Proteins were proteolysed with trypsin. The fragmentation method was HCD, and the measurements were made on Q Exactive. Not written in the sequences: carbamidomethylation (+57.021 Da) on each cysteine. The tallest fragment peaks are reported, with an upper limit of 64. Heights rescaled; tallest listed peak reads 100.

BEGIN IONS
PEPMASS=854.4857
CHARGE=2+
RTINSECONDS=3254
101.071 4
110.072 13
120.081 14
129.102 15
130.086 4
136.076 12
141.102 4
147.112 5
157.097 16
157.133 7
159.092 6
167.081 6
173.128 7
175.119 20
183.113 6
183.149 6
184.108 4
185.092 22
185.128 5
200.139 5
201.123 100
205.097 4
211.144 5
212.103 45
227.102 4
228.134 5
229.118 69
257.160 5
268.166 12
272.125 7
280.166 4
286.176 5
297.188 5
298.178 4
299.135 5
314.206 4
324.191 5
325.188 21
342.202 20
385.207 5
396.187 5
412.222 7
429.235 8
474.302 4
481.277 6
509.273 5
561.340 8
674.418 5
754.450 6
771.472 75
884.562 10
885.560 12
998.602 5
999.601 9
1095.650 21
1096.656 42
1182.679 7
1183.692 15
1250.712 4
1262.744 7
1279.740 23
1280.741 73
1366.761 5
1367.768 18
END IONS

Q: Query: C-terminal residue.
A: Arginine [R].

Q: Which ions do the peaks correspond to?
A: 175.119 -> y1 +R, 474.302 -> y4 +SIV, 561.340 -> y5 +S, 674.418 -> y6 +I, 771.472 -> y7 +P, 884.562 -> y8 +L, 998.602 -> y9 +N, 1095.650 -> y10 +P, 1182.679 -> y11 +S, 1279.740 -> y12 +P, 1366.761 -> y13 +S, 229.118 -> b2 +DL, 342.202 -> b3 +L, 429.235 -> b4 +S, 257.160 -> y2-17, 754.450 -> y7-17, 324.191 -> b3-18, 201.123 -> a2, 314.206 -> a3, 157.097 -> internal-SP-28, 167.081 -> internal-SP-18, 183.149 -> internal-LP-28, 184.108 -> internal-PN-28, 185.092 -> internal-SP, 200.139 -> internal-NL-28, 211.144 -> internal-LP, 212.103 -> internal-PN, 228.134 -> internal-NL, 272.125 -> internal-SPS, 280.166 -> internal-LSP-18, 298.178 -> internal-LSP, 299.135 -> internal-SPN, 325.188 -> internal-PNL, 385.207 -> internal-LSPS, 396.187 -> internal-PSPN, 412.222 -> internal-SPNL, 509.273 -> internal-PSPNL

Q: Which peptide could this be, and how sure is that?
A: DLLSPSPNLPISSIVR, 99%